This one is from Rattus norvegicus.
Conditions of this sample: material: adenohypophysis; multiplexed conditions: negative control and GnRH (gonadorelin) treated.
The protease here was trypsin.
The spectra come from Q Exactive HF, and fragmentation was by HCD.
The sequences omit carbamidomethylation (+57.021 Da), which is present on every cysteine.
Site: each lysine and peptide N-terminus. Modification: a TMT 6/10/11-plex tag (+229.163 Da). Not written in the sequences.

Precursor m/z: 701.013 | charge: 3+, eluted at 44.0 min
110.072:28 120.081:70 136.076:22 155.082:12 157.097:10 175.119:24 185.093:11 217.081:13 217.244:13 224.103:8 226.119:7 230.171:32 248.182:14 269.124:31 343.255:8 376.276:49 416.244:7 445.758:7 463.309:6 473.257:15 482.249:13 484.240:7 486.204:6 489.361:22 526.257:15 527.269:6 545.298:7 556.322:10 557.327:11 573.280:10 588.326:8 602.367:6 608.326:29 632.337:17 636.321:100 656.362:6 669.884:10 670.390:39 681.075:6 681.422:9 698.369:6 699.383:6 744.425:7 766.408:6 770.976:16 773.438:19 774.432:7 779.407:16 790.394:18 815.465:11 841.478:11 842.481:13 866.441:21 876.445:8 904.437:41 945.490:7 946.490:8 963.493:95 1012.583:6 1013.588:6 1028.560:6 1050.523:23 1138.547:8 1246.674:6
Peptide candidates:
1. AN[+0.9840]GYPGNFSPSFSELQR: high
Theoretical neutral mass: 2100.0115 Da | Matched intensity: 58% | Backbone bonds with an ion: 10 of 16 | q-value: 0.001 | Taxon: Rattus norvegicus | Residues the ladder does not order: A1-G3, P5-G6, S13-Q16
Peak assignments:
175.119: y1
632.337: y5
779.407: y6
866.441: y7
963.493: y8
482.249: y8++
1050.523: y9
473.257: b3
636.321: b4
790.394: b6
904.437: b7
1138.547: b9
945.490: y8-H2O
608.326: a4
876.445: a7
155.082: internal-PG
157.097: internal-SP-CO
185.093: internal-SP
217.081: internal-SE
269.124: internal-PGN
120.081: imm(F)
136.076: imm(Y)
230.171: intact tag